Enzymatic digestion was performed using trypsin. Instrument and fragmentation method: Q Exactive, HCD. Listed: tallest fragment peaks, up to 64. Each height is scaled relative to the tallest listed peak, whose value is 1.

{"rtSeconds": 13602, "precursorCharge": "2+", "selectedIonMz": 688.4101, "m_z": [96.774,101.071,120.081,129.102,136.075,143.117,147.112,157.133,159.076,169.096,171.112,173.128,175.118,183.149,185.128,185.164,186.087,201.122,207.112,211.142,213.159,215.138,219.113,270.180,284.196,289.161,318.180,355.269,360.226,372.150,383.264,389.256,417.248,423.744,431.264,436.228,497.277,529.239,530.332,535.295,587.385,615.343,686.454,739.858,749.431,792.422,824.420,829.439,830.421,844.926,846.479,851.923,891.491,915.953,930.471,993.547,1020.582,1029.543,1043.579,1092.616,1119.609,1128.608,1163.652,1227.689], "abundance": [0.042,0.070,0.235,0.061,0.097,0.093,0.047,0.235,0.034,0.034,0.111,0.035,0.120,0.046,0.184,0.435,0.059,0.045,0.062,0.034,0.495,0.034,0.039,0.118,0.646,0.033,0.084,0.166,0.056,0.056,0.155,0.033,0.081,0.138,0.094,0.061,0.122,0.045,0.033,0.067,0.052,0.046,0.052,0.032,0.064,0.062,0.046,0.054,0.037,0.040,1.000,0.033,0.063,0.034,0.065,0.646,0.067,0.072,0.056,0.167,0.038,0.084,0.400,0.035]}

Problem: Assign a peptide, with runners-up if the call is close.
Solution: {"IVAVFPTLVFGGR": "99%"}

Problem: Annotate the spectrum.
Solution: y8 = 846.48; y9 = 993.55; b3 = 284.20; b2 = 213.16; a2 = 185.16; y11 = 1163.65; immonium F = 120.08; y10 = 1092.62; a4 = 355.27; b4 = 383.26; y8^2 = 423.74; y9^2 = 497.28; y1 = 175.12; VAV internal = 270.18; VA internal = 171.11; VA-CO internal = 143.12; AVF internal = 318.18; VAVF internal = 417.25; y5 = 535.30; y7 = 749.43; y4 = 436.23; LVF internal = 360.23; PTLVFG internal = 615.34; TL internal = 215.14; y3 = 289.16; b5 = 530.33

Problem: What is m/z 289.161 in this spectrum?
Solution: At m/z 289.161: y3, corresponding to the last 3 residues (GGR), charge 1+.